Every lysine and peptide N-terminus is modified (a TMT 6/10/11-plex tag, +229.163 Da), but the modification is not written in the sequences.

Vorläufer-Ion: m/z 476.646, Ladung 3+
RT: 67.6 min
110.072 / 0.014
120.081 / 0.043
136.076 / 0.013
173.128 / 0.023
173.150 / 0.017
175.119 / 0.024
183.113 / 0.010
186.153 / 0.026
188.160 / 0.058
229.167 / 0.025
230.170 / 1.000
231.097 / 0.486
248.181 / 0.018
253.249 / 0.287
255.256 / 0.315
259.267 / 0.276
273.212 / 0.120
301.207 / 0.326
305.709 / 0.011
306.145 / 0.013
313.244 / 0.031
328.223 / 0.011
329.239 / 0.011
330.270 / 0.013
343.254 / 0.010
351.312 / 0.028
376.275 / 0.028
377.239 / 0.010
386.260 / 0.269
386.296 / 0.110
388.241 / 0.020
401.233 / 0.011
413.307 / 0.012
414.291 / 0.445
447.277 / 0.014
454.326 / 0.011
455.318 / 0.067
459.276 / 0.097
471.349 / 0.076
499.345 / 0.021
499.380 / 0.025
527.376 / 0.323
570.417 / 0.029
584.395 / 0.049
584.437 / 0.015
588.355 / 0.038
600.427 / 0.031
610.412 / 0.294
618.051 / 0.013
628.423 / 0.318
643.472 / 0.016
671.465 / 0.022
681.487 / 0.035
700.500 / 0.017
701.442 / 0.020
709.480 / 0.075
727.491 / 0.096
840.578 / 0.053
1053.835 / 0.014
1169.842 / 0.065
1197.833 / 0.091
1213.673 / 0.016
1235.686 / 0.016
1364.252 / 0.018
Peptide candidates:
#1 AILTVLKPD (confidence 99%)
Modified residues: only the fixed ones
Calculated mass: 1426.9165 Da
Matched intensity: 68%
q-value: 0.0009
Cleavage: one end was not made by the enzyme
Fragment assignments: 230.170 is cleaved tag | 231.097 is y2 | 414.291 is b2 | 301.207 is b1 | 527.376 is b3 | 628.423 is b4 | 610.412 is b4-H2O | 273.212 is a1 | 386.296 is a2 | 727.491 is b5 | 1197.833 is b7 | 471.349 is internal-LK | 709.480 is b5-H2O | 455.318 is internal-KP | 1169.842 is a7 | 840.578 is b6 | 588.355 is y3 | 600.427 is a4 | 570.417 is internal-VLK | 499.380 is a3 | 671.465 is internal-TVLK | 701.442 is y4 | 328.223 is internal-ILT

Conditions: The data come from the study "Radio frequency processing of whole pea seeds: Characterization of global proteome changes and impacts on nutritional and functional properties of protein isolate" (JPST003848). Material from Lathyrus oleraceus subsp. oleraceus was analysed. Sample conditions: material: seed protein isolate. The peptides come from proteins digested with trypsin. Analysis was carried out on Q Exactive.